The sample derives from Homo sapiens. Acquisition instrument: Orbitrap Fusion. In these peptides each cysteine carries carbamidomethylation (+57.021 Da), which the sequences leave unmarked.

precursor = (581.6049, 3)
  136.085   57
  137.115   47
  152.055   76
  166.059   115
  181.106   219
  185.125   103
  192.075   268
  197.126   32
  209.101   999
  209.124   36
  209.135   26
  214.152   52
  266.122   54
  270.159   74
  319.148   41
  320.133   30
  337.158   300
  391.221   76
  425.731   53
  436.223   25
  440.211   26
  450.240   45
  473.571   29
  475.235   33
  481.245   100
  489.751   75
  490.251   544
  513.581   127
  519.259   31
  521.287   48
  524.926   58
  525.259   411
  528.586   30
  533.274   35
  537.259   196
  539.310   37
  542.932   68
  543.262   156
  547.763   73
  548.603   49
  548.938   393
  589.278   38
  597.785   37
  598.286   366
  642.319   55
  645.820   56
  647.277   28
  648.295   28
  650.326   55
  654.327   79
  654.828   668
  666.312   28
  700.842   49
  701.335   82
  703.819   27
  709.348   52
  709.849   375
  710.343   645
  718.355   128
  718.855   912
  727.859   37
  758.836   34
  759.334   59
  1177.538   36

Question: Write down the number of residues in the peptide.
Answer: A total of 14 residues.

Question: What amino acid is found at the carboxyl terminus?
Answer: R, that is, arginine.

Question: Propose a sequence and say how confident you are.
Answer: AHQITDES[+79.9663]LESTR[+10.0083]R[+10.0083] (confidence 0.98)

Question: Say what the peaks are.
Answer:
185.125	y1+ +R[+10.0083]
539.310	y4+ +STR[+10.0083]
270.159	y4++
391.221	y6++ +LE
647.277	y10++
703.819	y11++ +I
209.101	b2+ +AH
337.158	b3+ +Q
450.240	b4+ +I
666.312	b6+ +TD
425.731	y7-H3PO4++
490.251	y8-H3PO4++
547.763	y9-H3PO4++
598.286	y10-H3PO4++
654.828	y11-H3PO4++
718.855	y12-H3PO4++
758.836	y12-H2O++
759.334	y12-NH3++
319.148	b3-H2O+
320.133	b3-NH3+
533.274	b5-H2O+
181.106	a2+
548.938	parent-H3PO4+++
266.122	int. HQ

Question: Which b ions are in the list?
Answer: b2, b3, b4 and b6.

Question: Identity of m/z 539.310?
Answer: Peak at m/z 539.310, assigned y4+: the last 4 residues (STRR), charge 1+.

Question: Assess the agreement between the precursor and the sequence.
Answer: Computed m/z 581.6039, giving +1.7 ppm error.